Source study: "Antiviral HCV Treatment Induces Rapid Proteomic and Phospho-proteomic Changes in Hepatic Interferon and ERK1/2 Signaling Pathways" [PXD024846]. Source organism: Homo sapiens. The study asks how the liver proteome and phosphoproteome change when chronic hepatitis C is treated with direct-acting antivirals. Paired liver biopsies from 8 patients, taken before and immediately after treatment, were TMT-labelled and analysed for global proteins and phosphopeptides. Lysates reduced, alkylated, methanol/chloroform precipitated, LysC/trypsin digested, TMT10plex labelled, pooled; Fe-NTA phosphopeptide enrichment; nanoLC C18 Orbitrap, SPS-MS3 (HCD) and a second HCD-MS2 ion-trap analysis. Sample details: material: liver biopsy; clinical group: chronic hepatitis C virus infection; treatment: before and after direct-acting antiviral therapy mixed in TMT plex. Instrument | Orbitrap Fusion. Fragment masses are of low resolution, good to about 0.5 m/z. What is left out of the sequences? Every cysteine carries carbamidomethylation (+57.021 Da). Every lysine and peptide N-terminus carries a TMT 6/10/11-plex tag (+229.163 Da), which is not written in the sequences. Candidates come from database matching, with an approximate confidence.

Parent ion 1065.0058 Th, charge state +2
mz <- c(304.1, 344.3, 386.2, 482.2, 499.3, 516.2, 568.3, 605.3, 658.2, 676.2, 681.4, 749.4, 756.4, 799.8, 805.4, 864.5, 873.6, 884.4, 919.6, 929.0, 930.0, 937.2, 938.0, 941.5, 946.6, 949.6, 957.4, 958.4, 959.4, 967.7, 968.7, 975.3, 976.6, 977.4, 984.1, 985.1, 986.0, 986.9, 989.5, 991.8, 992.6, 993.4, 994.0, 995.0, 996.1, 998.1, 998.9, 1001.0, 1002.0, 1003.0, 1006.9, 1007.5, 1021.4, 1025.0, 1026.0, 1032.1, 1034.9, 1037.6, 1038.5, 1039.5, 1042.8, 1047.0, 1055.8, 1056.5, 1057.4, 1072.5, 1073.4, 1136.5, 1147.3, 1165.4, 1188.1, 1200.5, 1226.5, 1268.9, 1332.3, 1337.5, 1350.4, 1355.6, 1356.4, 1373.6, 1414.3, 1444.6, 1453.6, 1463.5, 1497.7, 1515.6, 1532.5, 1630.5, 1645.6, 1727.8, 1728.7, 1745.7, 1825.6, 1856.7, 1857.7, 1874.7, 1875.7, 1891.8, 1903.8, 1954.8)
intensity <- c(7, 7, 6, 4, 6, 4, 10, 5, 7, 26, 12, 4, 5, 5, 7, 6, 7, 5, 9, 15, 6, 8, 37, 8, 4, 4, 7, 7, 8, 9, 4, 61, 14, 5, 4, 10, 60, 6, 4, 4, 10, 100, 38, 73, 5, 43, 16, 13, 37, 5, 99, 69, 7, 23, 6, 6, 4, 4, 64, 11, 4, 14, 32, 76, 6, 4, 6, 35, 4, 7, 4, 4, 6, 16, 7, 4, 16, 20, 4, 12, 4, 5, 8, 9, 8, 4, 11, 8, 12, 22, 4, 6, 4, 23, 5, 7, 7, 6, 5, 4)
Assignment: RLSLGQGDST[Phospho]EAATEER
P(correct): 55%
Lower-ranked matches: RLSLGQGDS[Phospho]TEAATEER 40%
Localization is not certain.
From protein: Protein FAM83H (FAM83H, Q6ZRV2); Protein positions: 1001-1017; Protein's organism: Homo sapiens
Labelled peaks (top candidate):
* 304.1 = y2
* 386.2 = b1
* 482.2 = b2-NH3
* 499.3 = b2
* 516.2 = y4-H2O
* 568.3 = b3-H2O
* 605.3 = y5
* 658.2 = y6-H2O
* 676.2 = y6
* 681.4 = b4-H2O
* 749.4 = b13-H3PO4^2
* 756.4 = b5
* 805.4 = y7
* 864.5 = b15-H3PO4^2
* 884.4 = b6
* 929.0 = b16-H3PO4^2
* 941.5 = b7
* 975.3 = y9-H3PO4
* 986.0 = y8
* 986.9 = y8 M+1
* 1038.5 = b8-H2O
* 1055.8 = p-H2O^2
* 1073.4 = y9
* 1147.3 = y11-H3PO4
* 1226.5 = b10-H3PO4
* 1332.3 = y13-H3PO4
* 1355.6 = b11-H3PO4
* 1373.6 = y12
* 1453.6 = b11
* 1497.7 = b13-H3PO4
* 1532.5 = y15-H3PO4
* 1630.5 = y15
* 1645.6 = y16-H3PO4
* 1727.8 = b15-H3PO4
* 1728.7 = b15-H3PO4 M+1
* 1856.7 = b16-H3PO4
* 1857.7 = b16-H3PO4 M+1
* 1954.8 = b16